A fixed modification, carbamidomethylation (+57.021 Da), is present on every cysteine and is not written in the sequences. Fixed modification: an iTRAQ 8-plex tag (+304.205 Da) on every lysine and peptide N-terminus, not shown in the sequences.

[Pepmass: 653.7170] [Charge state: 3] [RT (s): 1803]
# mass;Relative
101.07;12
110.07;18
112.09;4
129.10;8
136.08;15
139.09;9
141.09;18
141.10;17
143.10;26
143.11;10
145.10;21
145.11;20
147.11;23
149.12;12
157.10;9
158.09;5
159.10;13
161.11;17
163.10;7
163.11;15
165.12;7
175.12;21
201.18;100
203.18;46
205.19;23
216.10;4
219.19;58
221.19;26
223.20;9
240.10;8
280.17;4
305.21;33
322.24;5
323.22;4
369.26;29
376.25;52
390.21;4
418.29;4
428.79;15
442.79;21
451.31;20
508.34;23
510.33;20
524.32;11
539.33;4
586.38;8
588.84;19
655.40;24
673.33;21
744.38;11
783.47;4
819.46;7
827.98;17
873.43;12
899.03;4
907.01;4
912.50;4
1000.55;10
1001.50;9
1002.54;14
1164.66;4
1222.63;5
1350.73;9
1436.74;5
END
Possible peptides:
1. KFYEQFGK (confidence 99%)
Modifications: only the fixed ones | Theoretical neutral mass: 1958.1394 Da | Error: -5.2 ppm | Matched intensity: 21% | Cleavages seen: 7 of 7 | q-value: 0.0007 | Precursor neutral mass: 1958.129 Da
Peak assignments: 305.21 tag ion | 369.26 b1++ | 655.40 y3 | 508.34 y2 | 442.79 b2++ | 451.31 y1 | 588.84 b4++ | 136.08 imm(Y) | 101.07 imm(Q) | 524.32 b3++ | 1222.63 y7 | 912.50 y5

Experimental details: This one is from Prorocentrum donghaiense. Trizol protein extraction, reduction/alkylation, trypsin digestion, C18 desalting, iTRAQ 8-plex labelling, high-pH reversed-phase fractionation, nano-LC-MS/MS on a Q Exactive. The sample: material: cells; medium: K medium in filtered seawater (30 psu); itraq mix: 19, 22, 25 and 28 °C, two biological replicates each. The proteins were cleaved with trypsin. Instrument: Q Exactive (fragmentation by HCD).